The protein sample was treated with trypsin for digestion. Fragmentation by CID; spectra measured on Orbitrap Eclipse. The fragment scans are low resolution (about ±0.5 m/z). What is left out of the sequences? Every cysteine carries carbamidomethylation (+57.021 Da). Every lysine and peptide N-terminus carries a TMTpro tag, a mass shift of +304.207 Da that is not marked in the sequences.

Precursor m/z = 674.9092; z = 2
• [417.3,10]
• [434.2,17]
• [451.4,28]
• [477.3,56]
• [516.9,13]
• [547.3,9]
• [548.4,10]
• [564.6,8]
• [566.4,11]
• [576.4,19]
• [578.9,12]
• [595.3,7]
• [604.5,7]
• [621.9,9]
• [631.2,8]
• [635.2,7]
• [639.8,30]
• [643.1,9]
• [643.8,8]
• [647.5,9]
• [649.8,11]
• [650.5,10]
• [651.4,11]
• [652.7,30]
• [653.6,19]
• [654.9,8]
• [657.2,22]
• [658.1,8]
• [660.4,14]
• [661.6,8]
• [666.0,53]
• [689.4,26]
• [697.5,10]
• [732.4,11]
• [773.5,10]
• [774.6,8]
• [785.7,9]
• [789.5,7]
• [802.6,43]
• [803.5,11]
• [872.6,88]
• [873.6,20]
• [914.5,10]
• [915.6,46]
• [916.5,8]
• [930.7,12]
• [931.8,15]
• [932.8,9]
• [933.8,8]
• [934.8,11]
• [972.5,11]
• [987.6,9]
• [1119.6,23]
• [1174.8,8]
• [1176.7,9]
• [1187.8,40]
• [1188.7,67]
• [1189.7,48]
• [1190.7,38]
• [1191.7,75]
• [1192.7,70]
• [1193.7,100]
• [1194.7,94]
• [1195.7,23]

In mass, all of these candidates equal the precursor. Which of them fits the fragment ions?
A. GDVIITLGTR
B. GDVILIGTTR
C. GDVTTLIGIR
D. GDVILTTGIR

B, that is, GDVILIGTTR.

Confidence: 0.99
Interpreted peaks: y(8) 872.6; b(2) 477.3; p-H2O^2 666.0; b(6) 915.6; b(5) 802.6; b(4) 689.4; y(8)+i 873.6; b(3) 576.4; y(4) 434.2; y(6) 660.4; b(7) 972.5; b(5)+i 803.5; a(3) 548.4; y(7) 773.5; y(9) 987.6; y(5) 547.3; b(9) 1174.8; b(6)+i 916.5